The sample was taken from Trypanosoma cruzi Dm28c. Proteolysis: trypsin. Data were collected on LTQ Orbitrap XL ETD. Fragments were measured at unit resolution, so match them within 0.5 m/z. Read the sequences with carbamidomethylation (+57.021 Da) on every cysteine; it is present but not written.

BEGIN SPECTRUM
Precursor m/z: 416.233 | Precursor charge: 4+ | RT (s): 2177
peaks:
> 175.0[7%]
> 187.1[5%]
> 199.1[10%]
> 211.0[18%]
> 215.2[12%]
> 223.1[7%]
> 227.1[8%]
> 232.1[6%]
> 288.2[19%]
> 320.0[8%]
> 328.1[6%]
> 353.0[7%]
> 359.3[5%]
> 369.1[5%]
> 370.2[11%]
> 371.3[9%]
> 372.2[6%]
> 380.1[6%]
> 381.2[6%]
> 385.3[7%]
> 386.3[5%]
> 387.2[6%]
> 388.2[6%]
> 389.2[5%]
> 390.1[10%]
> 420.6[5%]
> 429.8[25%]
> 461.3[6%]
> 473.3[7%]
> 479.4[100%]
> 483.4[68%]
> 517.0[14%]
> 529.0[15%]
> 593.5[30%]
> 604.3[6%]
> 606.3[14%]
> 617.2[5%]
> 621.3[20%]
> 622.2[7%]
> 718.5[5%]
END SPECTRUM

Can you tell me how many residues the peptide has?
Number of residues: 15.

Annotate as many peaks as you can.
479.4 y9^2+ or y13^3+
593.5 y11^2+
429.8 y8^2+
529.0 y10^2+
517.0 y14^3+
606.3 b5
215.2 y4^2+
199.1 a2
718.5 y13^2+

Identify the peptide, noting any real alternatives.
1. LLSYEVVADKDGKPK - near certain

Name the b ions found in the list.
b5.